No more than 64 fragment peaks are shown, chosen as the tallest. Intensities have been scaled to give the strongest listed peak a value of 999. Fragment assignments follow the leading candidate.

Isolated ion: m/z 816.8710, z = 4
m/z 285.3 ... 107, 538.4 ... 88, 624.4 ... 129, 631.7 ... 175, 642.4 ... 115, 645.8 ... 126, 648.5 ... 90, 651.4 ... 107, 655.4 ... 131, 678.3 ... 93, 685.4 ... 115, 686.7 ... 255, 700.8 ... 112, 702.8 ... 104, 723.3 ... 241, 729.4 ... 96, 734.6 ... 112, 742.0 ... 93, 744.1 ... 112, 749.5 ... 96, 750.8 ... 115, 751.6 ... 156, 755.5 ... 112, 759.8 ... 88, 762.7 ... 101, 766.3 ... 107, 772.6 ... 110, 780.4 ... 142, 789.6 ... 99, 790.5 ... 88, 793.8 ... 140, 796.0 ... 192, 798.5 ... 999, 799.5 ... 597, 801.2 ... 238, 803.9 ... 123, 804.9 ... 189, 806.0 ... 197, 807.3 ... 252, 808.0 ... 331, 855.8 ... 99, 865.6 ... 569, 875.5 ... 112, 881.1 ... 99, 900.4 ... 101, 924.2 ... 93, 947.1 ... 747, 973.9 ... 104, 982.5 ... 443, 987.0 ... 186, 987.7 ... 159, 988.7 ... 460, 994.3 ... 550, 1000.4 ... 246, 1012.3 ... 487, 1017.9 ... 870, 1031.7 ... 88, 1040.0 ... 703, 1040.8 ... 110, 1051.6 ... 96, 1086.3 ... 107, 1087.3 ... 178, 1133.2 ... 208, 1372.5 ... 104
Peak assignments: 1017.9 -> y27(3+), 947.1 -> y17(2+), 1040.0 -> y19(2+), 865.6 -> y16(2+), 994.3 -> y26(3+), 982.5 -> y18(2+), 1000.4 -> b9, 801.2 -> y15(2+), 1133.2 -> y20(2+), 655.4 -> y18(3+), 624.4 -> b6, 744.1 -> y14(2+), 285.3 -> b3, 766.3 -> y6-H2O, 1372.5 -> b12, 881.1 -> b15-H2O(2+) or y23(3+)
Putative peptide: NVAPIEDFNWDAYENGEAVTSASHEELEK
Assignment confidence: high
Precursor error: +0.6 ppm
Matched intensity: 39%
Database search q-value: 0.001
Residues whose order the peaks leave open: N1-V2, P4-E6, D7-N9, G16-K29

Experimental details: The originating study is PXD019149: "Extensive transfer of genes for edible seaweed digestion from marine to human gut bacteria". The sample was prepared from Bacteroides thetaiotaomicron. Recorded for this sample: strain: 3731. Protease: trypsin. The data come from LTQ Orbitrap Classic. Fragments were measured at unit resolution, so match them within 0.5 m/z.